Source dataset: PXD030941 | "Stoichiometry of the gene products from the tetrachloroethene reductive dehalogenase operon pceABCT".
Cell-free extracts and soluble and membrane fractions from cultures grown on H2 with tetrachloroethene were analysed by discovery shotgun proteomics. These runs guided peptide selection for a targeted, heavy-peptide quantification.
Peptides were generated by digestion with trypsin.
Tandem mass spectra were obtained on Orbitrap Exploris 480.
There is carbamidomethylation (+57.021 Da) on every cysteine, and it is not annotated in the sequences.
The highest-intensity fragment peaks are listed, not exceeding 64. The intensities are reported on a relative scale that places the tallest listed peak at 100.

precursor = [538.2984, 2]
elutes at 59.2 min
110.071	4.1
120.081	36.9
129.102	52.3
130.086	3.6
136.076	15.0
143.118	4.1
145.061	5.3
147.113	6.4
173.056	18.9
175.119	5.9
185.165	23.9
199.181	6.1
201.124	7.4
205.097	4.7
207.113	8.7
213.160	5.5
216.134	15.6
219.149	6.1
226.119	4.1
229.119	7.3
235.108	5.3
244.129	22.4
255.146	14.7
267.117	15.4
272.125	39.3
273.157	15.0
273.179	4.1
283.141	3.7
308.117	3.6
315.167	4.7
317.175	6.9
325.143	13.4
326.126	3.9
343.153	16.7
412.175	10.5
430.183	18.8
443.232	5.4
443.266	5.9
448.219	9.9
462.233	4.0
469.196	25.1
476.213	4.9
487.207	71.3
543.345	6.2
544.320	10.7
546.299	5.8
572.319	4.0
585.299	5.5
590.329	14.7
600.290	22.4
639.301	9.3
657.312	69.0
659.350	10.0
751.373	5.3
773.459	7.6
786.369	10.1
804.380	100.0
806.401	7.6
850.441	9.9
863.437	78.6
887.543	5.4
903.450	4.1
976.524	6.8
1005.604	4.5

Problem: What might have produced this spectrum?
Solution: VIGFDINAAR
Estimated probability: 99%
Other contenders: nothing close

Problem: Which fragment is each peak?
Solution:
863.437	y8
120.081	F immonium
185.165	a2
544.320	y5
659.350	y6
976.524	y9
175.119	y1
213.160	b2